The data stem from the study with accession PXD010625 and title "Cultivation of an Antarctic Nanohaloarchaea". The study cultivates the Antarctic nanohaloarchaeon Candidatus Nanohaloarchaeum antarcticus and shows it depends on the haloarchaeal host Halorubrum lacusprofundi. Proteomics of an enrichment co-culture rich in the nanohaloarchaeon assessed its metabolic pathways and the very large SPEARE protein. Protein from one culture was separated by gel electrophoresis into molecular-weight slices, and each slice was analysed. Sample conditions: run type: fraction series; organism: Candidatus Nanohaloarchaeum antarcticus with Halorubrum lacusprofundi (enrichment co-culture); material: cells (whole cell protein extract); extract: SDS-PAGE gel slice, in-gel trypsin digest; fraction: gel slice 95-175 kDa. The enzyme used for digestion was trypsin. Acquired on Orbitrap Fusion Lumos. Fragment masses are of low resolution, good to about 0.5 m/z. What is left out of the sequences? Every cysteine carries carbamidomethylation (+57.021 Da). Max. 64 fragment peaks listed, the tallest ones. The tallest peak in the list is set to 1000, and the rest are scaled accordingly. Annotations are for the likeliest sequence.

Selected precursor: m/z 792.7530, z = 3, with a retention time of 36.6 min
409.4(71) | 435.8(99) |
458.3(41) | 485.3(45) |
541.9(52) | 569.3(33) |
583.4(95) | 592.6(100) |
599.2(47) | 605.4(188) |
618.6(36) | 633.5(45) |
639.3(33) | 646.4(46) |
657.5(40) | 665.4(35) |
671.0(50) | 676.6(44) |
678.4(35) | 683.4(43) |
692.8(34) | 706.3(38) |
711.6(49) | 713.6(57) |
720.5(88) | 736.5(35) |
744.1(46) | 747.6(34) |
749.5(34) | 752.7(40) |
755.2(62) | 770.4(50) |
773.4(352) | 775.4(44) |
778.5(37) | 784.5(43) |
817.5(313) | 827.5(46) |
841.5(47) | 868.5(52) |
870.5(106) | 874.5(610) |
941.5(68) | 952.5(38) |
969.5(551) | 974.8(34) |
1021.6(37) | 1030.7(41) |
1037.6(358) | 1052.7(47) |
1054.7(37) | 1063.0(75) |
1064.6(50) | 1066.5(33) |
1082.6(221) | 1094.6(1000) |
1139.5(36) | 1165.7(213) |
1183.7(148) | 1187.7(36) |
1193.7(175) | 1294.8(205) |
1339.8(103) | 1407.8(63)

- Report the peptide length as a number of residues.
  Number of residues: 22.

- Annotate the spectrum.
  458.3 (y4), 605.4 (y5), 720.5 (y6), 817.5 (y7), 874.5 (y8), 1037.6 (y9), 1094.6 (y10), 1193.7 (y11), 1294.8 (y12), 1407.8 (y13), 773.4 (b7), 870.5 (b8), 435.8 (b8 2+), 969.5 (b9), 485.3 (b9 2+), 1082.6 (b10), 541.9 (b10 2+), 1183.7 (b11), 592.6 (b11 2+), 1339.8 (b13), 1064.6 (b10-H2O), 1165.7 (b11-H2O), 941.5 (a9), 1054.7 (a10), 583.4 (b5-H2O or b11-H2O 2+)

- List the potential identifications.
  1. KIEETGDPVITVGYGPDFAVLR (prob. 99%)

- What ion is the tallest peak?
  Ion: y10. m/z: 1094.6. Corresponds to the last 10 residues (GYGPDFAVLR), charge 1+.